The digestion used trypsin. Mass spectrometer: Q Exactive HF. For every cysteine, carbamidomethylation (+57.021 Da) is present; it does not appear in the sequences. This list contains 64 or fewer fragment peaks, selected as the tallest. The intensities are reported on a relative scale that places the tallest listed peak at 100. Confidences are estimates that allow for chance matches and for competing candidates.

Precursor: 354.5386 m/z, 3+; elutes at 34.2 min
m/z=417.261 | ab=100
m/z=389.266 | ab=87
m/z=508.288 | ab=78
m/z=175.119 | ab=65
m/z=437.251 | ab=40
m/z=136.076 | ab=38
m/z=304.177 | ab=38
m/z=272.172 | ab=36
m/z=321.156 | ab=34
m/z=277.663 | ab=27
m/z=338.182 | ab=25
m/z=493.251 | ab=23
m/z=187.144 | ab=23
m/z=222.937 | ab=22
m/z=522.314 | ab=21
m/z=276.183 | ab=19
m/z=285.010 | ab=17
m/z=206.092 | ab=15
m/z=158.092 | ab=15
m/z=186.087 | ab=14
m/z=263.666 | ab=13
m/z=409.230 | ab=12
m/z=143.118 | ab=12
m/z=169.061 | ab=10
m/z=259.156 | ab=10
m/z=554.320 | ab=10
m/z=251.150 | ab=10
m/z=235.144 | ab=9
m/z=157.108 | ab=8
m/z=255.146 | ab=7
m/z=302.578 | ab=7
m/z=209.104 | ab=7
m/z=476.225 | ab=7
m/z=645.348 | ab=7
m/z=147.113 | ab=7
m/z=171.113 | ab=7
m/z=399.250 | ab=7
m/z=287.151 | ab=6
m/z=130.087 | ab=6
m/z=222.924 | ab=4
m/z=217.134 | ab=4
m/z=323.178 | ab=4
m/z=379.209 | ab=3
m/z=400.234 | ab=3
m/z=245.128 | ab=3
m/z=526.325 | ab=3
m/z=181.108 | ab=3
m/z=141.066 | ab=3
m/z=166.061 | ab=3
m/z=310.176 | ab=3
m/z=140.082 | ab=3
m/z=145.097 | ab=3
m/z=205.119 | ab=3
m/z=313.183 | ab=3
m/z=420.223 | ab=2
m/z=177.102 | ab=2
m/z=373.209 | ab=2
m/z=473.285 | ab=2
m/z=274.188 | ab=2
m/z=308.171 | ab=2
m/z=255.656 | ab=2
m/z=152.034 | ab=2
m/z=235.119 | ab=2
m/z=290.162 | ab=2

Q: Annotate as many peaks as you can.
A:
y(1)	175.119
y(2)	338.182
y(3)	437.251
y(4)	508.288
y(5)	645.348
y(5)++	323.178
b(2)	304.177
b(3)	417.261
b(4)	554.320
b(4)++	277.663
b(5)++	313.183
y(1)-H2O	157.108
y(1)-NH3	158.092
y(2)-NH3	321.156
y(3)-NH3	420.223
b(2)-NH3	287.151
b(3)-H2O	399.250
b(3)-NH3	400.234
a(2)	276.183
a(3)	389.266
a(4)	526.325
internal AV-CO	143.118
internal AV	171.113
internal HA-CO	181.108
internal HA	209.104
internal LH	251.150
internal HAV	308.171
imm Y	136.076

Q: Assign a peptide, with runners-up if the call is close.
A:
1. RFLHAVYR 99%

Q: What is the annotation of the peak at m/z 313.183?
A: The peak at m/z 313.183 is assigned to b(5)++, which represents the first 5 residues (RFLHA), charge 2+.